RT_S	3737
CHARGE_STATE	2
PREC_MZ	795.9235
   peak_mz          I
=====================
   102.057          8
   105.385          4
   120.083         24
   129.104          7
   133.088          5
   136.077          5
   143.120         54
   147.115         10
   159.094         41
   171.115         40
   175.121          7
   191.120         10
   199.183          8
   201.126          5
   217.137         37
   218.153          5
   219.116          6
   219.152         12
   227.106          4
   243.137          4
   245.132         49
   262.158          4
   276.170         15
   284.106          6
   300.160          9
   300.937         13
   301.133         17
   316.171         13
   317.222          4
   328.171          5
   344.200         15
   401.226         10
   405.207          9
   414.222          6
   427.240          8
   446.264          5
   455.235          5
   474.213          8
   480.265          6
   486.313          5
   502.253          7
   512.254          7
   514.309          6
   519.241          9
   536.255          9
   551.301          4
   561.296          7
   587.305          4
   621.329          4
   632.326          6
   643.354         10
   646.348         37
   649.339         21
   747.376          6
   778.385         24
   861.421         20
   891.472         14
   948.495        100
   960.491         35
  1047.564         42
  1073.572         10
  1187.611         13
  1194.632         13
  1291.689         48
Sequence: GIEPFVGLELMETR, probability 0.99
Elemental formula: C71H115N17O22S
Theoretical neutral mass: 1589.8123 Da
Mass error: +12.6 ppm
Explained intensity: 62%
Taxon: Carnobacterium divergens
Observed mass: 1589.832 Da
Order taken from the database: G1-I2, M11-E12
Fragment assignments: immonium E (102.06), immonium F (120.08), a2+ (143.12), b2+ (171.12), y1+ (175.12), internal PF-CO (217.14), internal EP (227.11), internal IE (243.14), internal PF (245.13), y2+ (276.17), b3+ (300.16), internal PFV (344.20), internal PFVG (401.23), internal PFVGL (514.31), y4+ (536.26), b6+ (643.35), y11++ (646.35), y5+ (649.34), y6+ (778.39), y7+ (891.47), y8+ (948.50), y9+ (1047.56), y10+ (1194.63), y11+ (1291.69)
Likely interfering peptide: AFWNIVNWDEVAK, charge 2, m/z 796.41; its peaks: y1+ (147.12), y2+ (218.15), b2+ (219.12), y3+ (317.22), y4+ (446.26), b4+ (519.24), y5+ (561.30), b5+ (632.33), y6+ (747.38), y7+ (861.42), y8+ (960.49), y9+ (1073.57)

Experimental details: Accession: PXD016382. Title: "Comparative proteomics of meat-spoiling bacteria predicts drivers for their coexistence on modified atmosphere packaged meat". Recorded for this sample: material: bacterial cells; medium: meat simulation medium; time: exponential growth phase. Proteins were subjected to digestion with trypsin. Mass spectrometer: Q Exactive HF-X. Fragmentation method: HCD.